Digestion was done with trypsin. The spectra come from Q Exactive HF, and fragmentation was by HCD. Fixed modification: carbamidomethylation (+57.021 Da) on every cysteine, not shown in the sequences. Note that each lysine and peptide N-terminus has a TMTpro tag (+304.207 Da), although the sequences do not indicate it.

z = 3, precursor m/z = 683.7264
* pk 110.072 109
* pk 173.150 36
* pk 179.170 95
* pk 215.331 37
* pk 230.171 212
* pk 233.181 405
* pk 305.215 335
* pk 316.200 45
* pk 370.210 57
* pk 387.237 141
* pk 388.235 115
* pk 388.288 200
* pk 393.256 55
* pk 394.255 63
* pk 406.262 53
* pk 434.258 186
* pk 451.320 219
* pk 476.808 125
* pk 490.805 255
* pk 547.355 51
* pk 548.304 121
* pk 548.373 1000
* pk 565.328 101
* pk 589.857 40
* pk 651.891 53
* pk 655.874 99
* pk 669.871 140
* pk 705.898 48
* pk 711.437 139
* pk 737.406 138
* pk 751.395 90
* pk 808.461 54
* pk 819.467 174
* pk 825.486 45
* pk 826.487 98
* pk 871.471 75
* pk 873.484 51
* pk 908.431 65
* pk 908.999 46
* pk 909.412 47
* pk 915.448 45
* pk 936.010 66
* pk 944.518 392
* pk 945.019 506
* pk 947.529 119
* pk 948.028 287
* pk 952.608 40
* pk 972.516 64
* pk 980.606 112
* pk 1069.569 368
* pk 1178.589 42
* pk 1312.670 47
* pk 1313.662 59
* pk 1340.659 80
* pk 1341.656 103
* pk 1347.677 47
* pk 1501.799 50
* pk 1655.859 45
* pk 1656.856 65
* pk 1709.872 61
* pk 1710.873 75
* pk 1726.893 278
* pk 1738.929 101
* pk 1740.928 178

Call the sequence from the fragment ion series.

Since the precursor at m/z 683.7264 has charge 3+, its neutral mass is 2048.157 Da.

y ladder as read from the C-terminus, with water plus a proton (19.018) as the base:
y1 451.320: +432.302 = K(+304.21)
y2 548.373: +97.053 = P
y3 711.437: +163.064 = Y
y4 871.471: +160.034 = C(+57.02)
y5 972.516: +101.045 = T
y6 1069.569: +97.053 = P
From the final y ion to the whole peptide (MH+): 979.60 = an unresolved gap

Start at 1.007 (a proton) and follow the b series from the N-terminus:
b1 434.258: +433.251 = E with the terminal +304.21
b2 548.304: +114.046 = N
b3 980.606: +432.302 = K(+304.21)
b(n) 1501.799: +521.193 = an unresolved gap
What is left from the last b ion to MH+ less water: 529.36 = a gap that fits K(+304.21) + P (order open)

The matching sequence is ENKPTCYPK, which has a calculated mass of 2048.155 Da.

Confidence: 0.99
Assigned peaks: 305.22 -> whole tag | 406.26 -> a1 | 434.26 -> b1 | 451.32 -> y1 | 490.81 -> b3(2+) | 548.30 -> b2 | 548.37 -> y2 | 589.86 -> b5(2+) | 669.87 -> b6(2+) | 711.44 -> y3 | 808.46 -> y8(2+) | 871.47 -> y4 | 952.61 -> a3 | 972.52 -> y5 | 980.61 -> b3 | 1069.57 -> y6 | 1501.80 -> b7